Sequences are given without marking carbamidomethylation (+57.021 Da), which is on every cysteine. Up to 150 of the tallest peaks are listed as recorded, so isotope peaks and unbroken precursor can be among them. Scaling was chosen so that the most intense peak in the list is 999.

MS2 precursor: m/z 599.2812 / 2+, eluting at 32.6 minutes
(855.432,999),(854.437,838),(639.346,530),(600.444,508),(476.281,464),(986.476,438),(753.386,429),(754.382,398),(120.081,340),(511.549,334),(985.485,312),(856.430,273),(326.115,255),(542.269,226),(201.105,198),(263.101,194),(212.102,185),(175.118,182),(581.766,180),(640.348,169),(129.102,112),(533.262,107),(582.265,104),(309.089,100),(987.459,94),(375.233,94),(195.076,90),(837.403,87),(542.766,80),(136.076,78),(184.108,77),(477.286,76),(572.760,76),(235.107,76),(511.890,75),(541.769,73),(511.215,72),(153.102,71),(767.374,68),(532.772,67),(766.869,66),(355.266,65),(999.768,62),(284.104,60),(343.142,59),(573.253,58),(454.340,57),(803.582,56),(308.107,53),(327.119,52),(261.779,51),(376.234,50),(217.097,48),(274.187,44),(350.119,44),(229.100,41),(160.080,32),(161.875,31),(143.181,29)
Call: N[Deamidated]PMTNYTTVR [possible, 60%]; or NPMTNYTTVR isolated at M+1 [unlikely, 25%]; or NPMTN[Deamidated]YTTVR [unlikely, 15%]
Source protein: Sulfotransferase 1A2 (SULT1A2, P50226) | Taxon: Homo sapiens | Observed mass: 1196.548 Da
Assigned peaks under the best match:
y1: 175.118
y2: 274.187
y3: 375.233
y4: 476.281
y5: 639.346
y6: 753.386
y7: 854.437
y8: 985.485
y9^2: 541.769
y7-NH3: 837.403
y9-H2O^2: 532.772
y9-NH3^2: 533.262
b2-H2O: 195.076
b3-H2O: 326.115
internal PM-CO: 201.105
internal PM: 229.100
imm(Y): 136.076
b3-H2O iso1: 327.119
y3 iso1: 376.234
y4 iso1: 477.286
y5 iso1: 640.348

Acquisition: Origin (species): Homo sapiens. Protein digestion was performed with trypsin. Fragmentation method: HCD.